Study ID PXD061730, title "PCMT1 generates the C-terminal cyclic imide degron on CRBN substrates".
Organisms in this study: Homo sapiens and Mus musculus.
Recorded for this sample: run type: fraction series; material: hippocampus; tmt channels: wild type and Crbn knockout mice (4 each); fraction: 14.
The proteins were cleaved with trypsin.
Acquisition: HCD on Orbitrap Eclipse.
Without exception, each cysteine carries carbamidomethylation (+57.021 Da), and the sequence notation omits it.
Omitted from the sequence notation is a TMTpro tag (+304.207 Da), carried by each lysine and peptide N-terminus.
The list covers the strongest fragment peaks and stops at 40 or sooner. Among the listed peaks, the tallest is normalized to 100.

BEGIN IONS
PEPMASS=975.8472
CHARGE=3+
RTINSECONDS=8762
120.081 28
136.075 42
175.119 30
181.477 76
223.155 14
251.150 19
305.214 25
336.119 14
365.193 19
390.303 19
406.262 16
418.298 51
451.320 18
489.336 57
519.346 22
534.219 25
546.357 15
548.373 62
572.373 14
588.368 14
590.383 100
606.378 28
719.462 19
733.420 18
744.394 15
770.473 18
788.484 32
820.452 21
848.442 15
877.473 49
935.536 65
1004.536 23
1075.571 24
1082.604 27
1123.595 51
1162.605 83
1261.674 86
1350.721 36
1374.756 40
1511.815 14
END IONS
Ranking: {"LATPTYGDLNHLVSATM(+15.99)SGVTTSLR": "90%"}
Mods: oxidation on M17
Chemical formula: C120[13C]7H210N32[15N]2O42S
Calculated monoisotopic mass: 2924.5238 Da
Explained intensity: 64%
Bond coverage: 10 of 24
Order taken from the database: P4-T5, Y6-D8, L9-N10, L12-M17, G19-L24
Peaks accounted for:
- y1, 175.12
- y7, 733.42
- y8, 820.45
- b1, 418.30
- b2, 489.34
- b3, 590.38
- b5, 788.48
- b8, 1123.60
- b10, 1350.72
- b11^2, 744.39
- y10-CH4SO, 1004.54
- y11-CH4SO, 1075.57
- y12-CH4SO, 1162.61
- y13-CH4SO, 1261.67
- y14-CH4SO, 1374.76
- y15-CH4SO, 1511.82
- b3-H2O, 572.37
- b5-H2O, 770.47
- a1, 390.30
- YGD internal, 336.12
- LNH internal, 365.19
- PTYGD internal, 534.22
- imm(Y), 136.08
- cleaved tag, 305.21